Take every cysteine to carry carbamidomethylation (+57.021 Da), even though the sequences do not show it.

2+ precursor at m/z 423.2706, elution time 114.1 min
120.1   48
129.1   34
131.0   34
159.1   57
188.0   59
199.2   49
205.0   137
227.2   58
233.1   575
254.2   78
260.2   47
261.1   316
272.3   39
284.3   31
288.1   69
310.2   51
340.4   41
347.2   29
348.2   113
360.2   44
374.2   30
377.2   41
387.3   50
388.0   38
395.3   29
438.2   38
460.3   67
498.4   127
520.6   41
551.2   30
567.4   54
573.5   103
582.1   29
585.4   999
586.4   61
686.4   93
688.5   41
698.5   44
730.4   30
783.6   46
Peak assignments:
288.1: y2 +LR
498.4: y4 +PL
585.4: y5 +S
698.5: y6 +I
261.1: b2 +FI
348.2: b3 +S
567.4: y5-18
233.1: a2
586.4: y5 M+1
Assignment: FISPLLR
Chance of being right: 90%
Calculated mass: 844.5171 Da | Residues whose order the peaks leave open: P4-L5, L6-R7

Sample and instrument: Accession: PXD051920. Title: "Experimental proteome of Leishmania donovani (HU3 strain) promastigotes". Species: Leishmania donovani. Experimental condition: strain: HU3; material: promastigote cells; time: mid-logarithmic growth phase; medium: RPMI with 10% fetal bovine serum and hemin. Enzymatic digestion was performed using trypsin. The data come from LTQ Orbitrap Velos. Fragments were measured at unit resolution, so match them within 0.5 m/z.